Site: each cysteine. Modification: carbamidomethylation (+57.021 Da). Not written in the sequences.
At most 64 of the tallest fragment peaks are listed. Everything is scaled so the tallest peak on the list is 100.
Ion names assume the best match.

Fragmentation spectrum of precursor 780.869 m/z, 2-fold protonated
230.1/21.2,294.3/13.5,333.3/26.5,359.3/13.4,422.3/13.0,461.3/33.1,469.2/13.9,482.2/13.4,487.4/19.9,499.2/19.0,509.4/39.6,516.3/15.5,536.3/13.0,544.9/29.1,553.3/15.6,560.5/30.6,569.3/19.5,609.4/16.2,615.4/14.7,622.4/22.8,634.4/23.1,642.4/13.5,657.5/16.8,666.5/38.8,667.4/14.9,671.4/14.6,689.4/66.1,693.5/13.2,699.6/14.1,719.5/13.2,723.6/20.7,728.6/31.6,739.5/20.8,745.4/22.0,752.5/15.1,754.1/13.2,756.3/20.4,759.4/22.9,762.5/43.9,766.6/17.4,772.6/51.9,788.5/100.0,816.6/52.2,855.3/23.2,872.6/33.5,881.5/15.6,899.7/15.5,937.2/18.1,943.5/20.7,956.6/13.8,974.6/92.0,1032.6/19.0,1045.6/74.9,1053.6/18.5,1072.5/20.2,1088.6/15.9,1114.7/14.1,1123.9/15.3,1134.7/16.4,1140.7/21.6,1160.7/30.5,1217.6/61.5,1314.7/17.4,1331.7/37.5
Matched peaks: y3 (333.3); y4 (461.3); y5 (560.5); y6 (689.4); y7 (788.5); y8 (974.6); y9 (1045.6); y10 (1160.7); y11 (1217.6); y11 2+ (609.4); y12 (1331.7); y12 2+ (666.5); b2 (230.1); b5 (516.3); y6-H2O (671.4); y8-H2O (956.6); y12-NH3 (1314.7); b5-NH3 (499.2); b6-H2O (569.3); b7-NH3 (756.3); b8-NH3 (855.3); a7 (745.4); a10 (1072.5)
ID: NDNGDAWVEVKGEK (prob. 0.99)
Modified residues: none; Elemental formula: C66H101N19O25; Share of listed intensity explained: 49%; Backbone bonds with an ion: 10 of 13; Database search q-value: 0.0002; Residues whose order the peaks leave open: N1-D2, G12-K14

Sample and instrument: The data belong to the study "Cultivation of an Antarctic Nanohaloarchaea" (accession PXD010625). The proteins were cleaved with trypsin. Analysis was carried out on Orbitrap Fusion Lumos. MS2 resolution: low (0.5 m/z tolerance).